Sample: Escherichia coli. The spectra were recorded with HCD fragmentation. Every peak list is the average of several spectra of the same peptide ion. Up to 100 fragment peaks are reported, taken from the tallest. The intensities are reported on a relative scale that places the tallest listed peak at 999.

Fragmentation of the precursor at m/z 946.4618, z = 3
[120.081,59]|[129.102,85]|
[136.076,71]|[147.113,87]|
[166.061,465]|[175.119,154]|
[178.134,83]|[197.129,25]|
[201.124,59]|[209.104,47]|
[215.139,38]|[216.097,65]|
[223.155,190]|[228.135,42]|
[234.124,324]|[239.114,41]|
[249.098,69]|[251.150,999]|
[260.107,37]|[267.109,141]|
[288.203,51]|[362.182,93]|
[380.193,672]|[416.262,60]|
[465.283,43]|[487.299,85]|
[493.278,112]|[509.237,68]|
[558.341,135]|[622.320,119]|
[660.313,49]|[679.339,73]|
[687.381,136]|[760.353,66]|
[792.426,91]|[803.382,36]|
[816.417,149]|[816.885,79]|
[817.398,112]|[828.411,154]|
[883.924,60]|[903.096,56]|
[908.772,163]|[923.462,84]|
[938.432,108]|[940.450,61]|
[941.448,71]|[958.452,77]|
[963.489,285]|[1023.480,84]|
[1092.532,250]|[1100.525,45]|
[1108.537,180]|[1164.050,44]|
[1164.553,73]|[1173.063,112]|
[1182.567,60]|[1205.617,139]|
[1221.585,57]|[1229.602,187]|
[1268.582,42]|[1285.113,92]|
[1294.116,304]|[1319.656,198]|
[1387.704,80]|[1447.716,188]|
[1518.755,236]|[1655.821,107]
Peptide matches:
- IHELEGLMMQHAQNLEFEEAAQIR [confident]
PTMs: none | Backbone bonds with an ion: 21 of 23 | Protein match: UvrABC system protein B (uvrB, P0A8F8) | Species: Escherichia coli | Order taken from the database: M9-Q10, Q13-N14
Labelled peaks: y(1) +R 175.119, y(2) +I 288.203, y(3) +Q 416.262, y(4) +A 487.299, y(5) +A 558.341, y(6) +E 687.381, y(7) +E 816.417, y(8) +F 963.489, y(9) +E 1092.532, y(10) +L 1205.617, y(12) +QN 1447.716, y(14) +HA 1655.821, y(14)^2 828.411, y(17)^2 +MMQ 1023.480, y(19)^2 +GL 1108.537, y(20)^2 +E 1173.063, y(21)^2 +L 1229.602, y(22)^2 +E 1294.116, y(23)^3 +H 908.772, b(2) +IH 251.150, b(3) +E 380.193, b(4) +L 493.278, b(5) +E 622.320, b(6) +G 679.339, b(7) +L 792.426, b(8) +M 923.462, b(10) +MQ 1182.567, b(11)^2 +H 660.313, b(14)^2 +AQN 816.885, y(15)-NH3^2 883.924, y(20)-H2O^2 1164.050, y(22)-H2O^2 1285.113, b(3)-H2O 362.182, b(10)-H2O 1164.553, a(2) 223.155, a(4) 465.283, precursor-H2O^3 940.450, internal-HA 209.104, internal-NL 228.135, internal-HE-CO 239.114, internal-HE-H2O 249.098, internal-MQ 260.107, internal-HE 267.109, internal-HELE 509.237, F immonium 120.081, b(14)^2 isotope 817.398